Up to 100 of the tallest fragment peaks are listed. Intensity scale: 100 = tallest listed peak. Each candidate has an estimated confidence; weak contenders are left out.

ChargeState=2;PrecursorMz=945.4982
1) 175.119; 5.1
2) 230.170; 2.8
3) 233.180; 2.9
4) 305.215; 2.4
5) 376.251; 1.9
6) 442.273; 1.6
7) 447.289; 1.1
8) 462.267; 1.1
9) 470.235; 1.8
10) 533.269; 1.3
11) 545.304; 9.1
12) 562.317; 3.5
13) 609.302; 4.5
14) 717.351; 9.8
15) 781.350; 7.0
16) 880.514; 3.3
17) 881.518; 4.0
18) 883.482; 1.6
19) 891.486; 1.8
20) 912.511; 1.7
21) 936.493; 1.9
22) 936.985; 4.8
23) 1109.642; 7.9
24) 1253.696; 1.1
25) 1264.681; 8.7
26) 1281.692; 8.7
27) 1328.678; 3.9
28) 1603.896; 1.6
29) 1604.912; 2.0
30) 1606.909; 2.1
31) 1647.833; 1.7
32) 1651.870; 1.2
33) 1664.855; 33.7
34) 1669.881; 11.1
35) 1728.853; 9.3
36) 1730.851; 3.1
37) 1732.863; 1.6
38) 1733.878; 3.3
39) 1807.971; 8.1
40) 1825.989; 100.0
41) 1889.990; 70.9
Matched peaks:
mz,ion
175.119,y1 +R
462.267,y4 +SVT
609.302,y5 +M[+15.9949]
781.350,y7 +GD
1328.678,y9 +K[+304.2071]D
376.251,b1 +[+304.2071]-A
447.289,b2 +A
562.317,b3 +D
1109.642,b5 +K[+304.2071]D
1281.692,b7 +GD
545.304,y5-CH4SO
717.351,y7-CH4SO
1264.681,y9-CH4SO
1651.870,b11-CH4SO
1253.696,a7
936.493,p-H2O++
936.985,p-NH3++
1889.990,p
305.215,tag ion
Assignment: [+304.2071]-AADK[+304.2071]DGDM[+15.9949]SVTR (very strong, 99%)
Mods: a TMTpro tag on the N-terminus, a TMTpro tag on K4 and oxidation on M8; Formula: C65[13C]14H134N18[15N]4O28S; Error: +0.5 ppm; Intensity explained: 44%; Bond coverage: 7 of 11; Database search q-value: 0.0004; Measured neutral mass: 1888.982 Da; Order not fixed by the main ion series: K4-D5, G6-D7, S9-T11

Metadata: Taxon: Python bivittatus. Recorded for this sample: material: heart ventricle tissue; mixed: pooled feeding timepoints (TMT multiplex). Enzyme used for proteolysis: trypsin. Instrument for these spectra: Q Exactive HF-X. The peak lists were processed by MaxQuant, which moves fragments of known charge to their 1+ m/z.